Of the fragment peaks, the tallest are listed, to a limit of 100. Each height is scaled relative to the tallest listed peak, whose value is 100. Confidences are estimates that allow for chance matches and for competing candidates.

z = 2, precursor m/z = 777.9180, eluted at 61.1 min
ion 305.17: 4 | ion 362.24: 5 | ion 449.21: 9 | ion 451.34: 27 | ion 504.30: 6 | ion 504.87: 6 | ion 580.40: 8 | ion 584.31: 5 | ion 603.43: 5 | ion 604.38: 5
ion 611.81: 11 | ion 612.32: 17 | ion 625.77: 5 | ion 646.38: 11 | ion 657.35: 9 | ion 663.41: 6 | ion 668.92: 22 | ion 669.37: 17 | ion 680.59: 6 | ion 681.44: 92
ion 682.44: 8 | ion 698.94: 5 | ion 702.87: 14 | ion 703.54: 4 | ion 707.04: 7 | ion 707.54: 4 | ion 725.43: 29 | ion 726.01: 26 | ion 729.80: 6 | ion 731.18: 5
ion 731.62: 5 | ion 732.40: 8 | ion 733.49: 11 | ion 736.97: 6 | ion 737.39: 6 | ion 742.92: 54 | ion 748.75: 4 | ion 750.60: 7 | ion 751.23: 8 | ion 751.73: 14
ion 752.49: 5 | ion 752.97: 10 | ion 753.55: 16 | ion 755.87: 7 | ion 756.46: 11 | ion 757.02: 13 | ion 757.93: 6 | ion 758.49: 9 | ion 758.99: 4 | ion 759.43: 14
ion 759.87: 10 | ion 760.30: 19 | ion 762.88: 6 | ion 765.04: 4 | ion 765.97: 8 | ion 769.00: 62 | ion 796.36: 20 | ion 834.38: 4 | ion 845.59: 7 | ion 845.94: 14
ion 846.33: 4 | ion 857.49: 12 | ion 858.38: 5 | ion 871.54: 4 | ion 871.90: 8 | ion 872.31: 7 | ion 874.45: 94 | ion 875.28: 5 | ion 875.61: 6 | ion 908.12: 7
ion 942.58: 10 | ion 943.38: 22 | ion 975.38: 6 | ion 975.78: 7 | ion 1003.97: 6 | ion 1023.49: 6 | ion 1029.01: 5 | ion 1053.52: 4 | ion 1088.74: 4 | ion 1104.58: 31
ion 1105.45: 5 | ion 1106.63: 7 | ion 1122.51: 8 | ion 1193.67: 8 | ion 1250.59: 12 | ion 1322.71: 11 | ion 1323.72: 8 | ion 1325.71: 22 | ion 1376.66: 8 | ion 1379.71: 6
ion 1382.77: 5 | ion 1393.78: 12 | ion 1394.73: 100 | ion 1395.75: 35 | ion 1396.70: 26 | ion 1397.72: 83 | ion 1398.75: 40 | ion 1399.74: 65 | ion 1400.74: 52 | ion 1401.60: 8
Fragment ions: 362.24 is b1, 449.21 is b2, 451.34 is y1, 580.40 is y2, 584.31 is a3, 612.32 is b3, 663.41 is y3-H2O, 681.44 is y3, 682.44 is y3 isotope, 759.43 is b4, 769.00 is parent-H2O(2+), 796.36 is y4, 874.45 is b5, 875.28 is b5 isotope, 943.38 is y5, 975.38 is b6, 1104.58 is b7, 1105.45 is b7 isotope, 1106.63 is y6, 1193.67 is y7
Top hit: [+304.2071]-GSYFDTEK[+304.2071], probability 0.99
PTMs: a TMTpro tag on the N-terminus and a TMTpro tag on K8
Formula: C58[13C]14H109N11[15N]4O22
Calculated monoisotopic mass: 1553.8223 Da
Backbone bonds with an ion: 7 of 7
Taxon: Streptomyces formicae
Residues the ladder does not order: none

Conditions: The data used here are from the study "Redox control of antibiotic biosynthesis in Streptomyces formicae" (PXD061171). Taxonomy: Streptomyces formicae. Sample conditions: material: whole-cell biomass; medium: SFM agar; time: 5 days growth. Protein digestion was performed with trypsin. Spectra from Orbitrap Eclipse, fragmentation method CID. Fragment tolerance: 0.5 m/z.